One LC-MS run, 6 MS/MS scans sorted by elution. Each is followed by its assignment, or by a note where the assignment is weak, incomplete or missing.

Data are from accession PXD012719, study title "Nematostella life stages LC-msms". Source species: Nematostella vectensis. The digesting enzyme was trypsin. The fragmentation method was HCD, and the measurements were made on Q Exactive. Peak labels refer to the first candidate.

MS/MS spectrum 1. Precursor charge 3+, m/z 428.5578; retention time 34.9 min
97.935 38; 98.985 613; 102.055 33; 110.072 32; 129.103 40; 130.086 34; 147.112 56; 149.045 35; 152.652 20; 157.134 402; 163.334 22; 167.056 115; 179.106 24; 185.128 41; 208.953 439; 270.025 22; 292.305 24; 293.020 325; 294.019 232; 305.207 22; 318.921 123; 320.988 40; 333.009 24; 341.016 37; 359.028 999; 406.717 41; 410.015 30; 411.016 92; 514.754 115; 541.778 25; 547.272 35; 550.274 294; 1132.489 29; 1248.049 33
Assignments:
147.112 y1 +K
547.272 y5
406.717 y7++ +HK
514.754 y9++ +SE
550.274 y10++ +A
185.128 b2 +AI
129.103 y1-H2O
130.086 y1-NH3
157.134 a2
102.055 immonium E
110.072 immonium H
Candidate: AIASEHKVEGDK, probability 0.90
Modifications: none
Monoisotopic mass: 1282.6517 Da
Error: -0.1 ppm
Observed mass: 1282.652 Da

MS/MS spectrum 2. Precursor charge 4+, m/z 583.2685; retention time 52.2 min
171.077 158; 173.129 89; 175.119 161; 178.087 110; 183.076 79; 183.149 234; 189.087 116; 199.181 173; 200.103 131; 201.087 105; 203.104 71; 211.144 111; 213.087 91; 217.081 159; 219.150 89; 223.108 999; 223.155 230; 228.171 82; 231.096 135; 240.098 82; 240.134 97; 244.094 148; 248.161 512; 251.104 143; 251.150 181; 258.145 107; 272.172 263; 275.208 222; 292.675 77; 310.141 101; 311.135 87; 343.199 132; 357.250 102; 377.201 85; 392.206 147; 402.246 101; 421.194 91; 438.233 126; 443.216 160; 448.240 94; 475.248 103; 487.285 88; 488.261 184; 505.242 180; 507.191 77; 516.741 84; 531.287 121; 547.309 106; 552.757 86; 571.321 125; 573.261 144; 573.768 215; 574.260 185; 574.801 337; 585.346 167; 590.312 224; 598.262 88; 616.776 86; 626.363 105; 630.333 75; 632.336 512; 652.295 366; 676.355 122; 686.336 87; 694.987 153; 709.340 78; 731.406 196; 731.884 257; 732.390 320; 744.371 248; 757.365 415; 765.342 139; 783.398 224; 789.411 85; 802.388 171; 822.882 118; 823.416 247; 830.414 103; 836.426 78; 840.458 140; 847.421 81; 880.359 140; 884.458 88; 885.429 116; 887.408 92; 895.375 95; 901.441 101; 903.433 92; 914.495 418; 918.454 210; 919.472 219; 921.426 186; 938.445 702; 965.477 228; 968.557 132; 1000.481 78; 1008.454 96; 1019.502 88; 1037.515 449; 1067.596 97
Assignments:
275.208 y2 +KK
487.285 y4 +PD
292.675 y5++ +P
744.371 y6 +C[Carbamidomethyl]
1067.596 y9 +PLI
251.104 b2 +SY
901.441 y15-NH3++
223.108 a2
Candidate: SYC[Carbamidomethyl]TQNQEHDPLIC[Carbamidomethyl]PPDKK, probability 0.65 or anything else, probability 0.35
Observed mass: 2329.045 Da

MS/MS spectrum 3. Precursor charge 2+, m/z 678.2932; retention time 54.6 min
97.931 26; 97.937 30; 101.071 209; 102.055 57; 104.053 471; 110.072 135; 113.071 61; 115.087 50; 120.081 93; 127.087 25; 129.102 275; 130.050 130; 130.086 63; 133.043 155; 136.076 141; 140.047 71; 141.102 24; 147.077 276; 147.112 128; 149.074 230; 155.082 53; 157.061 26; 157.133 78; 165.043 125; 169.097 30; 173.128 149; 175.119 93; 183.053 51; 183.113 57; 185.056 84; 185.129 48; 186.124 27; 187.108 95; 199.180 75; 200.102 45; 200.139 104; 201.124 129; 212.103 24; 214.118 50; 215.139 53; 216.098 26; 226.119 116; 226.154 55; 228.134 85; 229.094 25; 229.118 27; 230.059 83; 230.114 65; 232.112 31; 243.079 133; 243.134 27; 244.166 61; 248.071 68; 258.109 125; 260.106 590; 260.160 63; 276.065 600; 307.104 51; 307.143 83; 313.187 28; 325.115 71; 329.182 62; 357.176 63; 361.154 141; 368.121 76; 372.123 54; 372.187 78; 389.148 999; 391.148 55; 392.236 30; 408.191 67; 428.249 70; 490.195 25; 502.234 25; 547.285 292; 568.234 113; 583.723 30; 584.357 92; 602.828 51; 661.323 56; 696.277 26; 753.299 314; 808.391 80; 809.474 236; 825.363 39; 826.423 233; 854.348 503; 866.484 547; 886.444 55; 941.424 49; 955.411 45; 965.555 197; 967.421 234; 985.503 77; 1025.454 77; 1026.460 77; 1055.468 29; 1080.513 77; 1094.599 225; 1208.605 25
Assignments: nothing assigned
Candidate: no reliable match
Observed mass: 1354.572 Da

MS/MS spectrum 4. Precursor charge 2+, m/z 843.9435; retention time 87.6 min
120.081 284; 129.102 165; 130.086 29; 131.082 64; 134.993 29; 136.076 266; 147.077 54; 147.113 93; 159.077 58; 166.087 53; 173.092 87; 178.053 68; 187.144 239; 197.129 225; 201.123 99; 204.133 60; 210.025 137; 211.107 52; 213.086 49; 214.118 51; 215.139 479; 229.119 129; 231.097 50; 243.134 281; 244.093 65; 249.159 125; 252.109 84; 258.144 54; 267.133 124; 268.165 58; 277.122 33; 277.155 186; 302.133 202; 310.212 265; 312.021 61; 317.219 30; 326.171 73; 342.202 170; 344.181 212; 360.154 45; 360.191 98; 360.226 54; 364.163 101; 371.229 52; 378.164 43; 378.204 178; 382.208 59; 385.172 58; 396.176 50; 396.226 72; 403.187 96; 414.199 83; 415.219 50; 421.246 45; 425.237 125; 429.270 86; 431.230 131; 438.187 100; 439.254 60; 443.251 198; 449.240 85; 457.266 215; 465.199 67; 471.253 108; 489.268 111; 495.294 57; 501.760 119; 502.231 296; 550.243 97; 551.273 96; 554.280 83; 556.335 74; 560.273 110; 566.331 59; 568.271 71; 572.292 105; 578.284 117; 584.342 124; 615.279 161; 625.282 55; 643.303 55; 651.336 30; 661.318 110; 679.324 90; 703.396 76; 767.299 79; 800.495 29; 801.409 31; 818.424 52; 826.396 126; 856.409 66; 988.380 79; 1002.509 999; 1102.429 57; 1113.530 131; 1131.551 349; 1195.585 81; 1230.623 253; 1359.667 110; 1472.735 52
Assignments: nothing assigned
Candidate: no reliable match
Observed mass: 1685.872 Da

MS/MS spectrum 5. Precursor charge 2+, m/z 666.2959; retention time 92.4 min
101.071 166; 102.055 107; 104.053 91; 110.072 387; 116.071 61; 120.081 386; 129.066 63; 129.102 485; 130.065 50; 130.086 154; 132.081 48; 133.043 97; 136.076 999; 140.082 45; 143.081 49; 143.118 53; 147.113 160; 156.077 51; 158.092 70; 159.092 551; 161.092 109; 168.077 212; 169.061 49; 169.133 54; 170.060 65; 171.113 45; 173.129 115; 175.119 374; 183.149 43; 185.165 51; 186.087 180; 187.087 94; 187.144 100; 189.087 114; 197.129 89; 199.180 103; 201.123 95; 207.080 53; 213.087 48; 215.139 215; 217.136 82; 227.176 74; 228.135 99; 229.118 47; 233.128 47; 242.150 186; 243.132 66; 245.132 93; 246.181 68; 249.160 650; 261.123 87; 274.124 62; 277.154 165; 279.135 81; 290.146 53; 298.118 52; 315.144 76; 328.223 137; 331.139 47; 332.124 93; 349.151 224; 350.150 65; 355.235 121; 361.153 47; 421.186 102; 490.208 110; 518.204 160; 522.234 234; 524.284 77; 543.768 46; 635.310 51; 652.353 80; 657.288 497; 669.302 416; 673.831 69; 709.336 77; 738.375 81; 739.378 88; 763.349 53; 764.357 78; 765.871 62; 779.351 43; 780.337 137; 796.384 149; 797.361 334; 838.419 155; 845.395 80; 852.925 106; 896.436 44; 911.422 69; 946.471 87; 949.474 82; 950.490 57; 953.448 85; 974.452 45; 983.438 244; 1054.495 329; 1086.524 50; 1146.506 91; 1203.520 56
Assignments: nothing assigned
Candidate: unknown
Observed mass: 1330.577 Da

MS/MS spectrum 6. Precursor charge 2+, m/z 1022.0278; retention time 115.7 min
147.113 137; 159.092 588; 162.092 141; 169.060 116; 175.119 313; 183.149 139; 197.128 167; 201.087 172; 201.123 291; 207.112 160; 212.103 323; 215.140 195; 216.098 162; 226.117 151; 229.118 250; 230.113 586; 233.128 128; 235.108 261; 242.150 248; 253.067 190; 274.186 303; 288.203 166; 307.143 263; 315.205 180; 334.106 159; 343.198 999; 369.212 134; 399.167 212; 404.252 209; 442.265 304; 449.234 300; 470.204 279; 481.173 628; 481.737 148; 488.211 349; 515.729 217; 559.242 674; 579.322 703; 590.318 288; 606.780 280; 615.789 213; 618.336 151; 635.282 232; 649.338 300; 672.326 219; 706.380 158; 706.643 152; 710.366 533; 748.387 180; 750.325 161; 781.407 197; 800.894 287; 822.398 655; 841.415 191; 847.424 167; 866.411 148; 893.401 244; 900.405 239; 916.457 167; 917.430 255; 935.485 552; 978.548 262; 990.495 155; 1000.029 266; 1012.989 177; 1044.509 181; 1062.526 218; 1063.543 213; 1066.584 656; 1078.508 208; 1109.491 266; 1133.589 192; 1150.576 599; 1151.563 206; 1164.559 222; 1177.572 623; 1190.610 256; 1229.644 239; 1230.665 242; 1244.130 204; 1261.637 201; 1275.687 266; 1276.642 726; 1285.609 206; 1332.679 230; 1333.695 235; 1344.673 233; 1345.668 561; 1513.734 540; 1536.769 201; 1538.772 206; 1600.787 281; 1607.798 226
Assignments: nothing assigned
Candidate: unidentified
Observed mass: 2042.041 Da